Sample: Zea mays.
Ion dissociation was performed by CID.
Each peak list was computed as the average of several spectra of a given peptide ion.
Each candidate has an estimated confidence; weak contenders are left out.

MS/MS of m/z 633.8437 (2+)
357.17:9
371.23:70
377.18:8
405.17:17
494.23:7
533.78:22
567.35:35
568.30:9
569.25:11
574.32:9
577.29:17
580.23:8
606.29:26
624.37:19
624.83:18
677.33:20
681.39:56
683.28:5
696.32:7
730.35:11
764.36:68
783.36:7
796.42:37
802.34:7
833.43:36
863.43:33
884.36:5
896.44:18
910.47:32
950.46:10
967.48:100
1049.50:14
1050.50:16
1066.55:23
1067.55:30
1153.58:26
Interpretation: ISVGNDGGPVPVR (prob. 0.99)
Theoretical neutral mass: 1265.6728 Da
Interpreted peaks: 371.23: y3; 567.35: y5; 624.37: y6; 681.39: y7; 796.42: y8; 910.47: y9; 967.48: y10; 1066.55: y11; 533.78: y11^2+; 1153.58: y12; 577.29: y12^2+; 896.44: b10; 950.46: y10-NH3; 568.30: y12-H2O^2+; 569.25: b6-NH3; 683.28: b8-NH3; 624.83: p-H2O^2+; 1067.55: y11 iso1